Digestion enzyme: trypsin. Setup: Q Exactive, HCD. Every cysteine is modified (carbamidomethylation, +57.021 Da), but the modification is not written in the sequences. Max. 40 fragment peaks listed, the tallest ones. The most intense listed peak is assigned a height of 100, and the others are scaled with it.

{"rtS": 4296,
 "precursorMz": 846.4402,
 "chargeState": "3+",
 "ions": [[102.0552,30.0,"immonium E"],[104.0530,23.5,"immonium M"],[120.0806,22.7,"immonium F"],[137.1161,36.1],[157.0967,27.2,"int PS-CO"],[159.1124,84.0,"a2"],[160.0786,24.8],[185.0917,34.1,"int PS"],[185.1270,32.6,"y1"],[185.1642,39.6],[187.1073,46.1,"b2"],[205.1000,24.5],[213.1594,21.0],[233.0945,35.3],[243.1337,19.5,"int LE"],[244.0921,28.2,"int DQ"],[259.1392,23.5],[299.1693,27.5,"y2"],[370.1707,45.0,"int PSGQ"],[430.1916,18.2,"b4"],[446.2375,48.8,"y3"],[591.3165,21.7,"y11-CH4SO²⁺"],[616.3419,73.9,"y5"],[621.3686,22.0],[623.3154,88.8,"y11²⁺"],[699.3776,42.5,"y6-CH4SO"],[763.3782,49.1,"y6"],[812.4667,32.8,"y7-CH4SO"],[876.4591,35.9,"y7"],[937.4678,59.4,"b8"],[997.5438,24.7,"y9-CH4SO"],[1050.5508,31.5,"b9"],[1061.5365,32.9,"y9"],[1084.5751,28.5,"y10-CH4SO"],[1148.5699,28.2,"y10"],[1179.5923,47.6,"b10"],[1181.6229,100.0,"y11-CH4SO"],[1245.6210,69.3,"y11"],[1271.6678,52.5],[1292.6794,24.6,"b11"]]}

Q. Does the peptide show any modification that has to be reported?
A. Yes, it is modified: a heavy SILAC label on K7, oxidation on M17 and a heavy SILAC label on R22.

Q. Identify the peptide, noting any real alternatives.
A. SVDQLEK[Label:13C(6)15N(2)]EIELPSGQLM[Oxidation]GLFNR[Label:13C(6)15N(4)]
Confidence in the match: 99%

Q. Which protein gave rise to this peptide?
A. RNA cytidine acetyltransferase (NAT10, Q9H0A0), residues 876 to 897.

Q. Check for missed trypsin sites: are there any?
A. No missed sites.

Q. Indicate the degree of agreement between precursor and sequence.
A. Computed m/z 846.4393, giving +1.0 ppm error.

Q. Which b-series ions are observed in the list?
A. b2, b4, b8, b9, b10 and b11.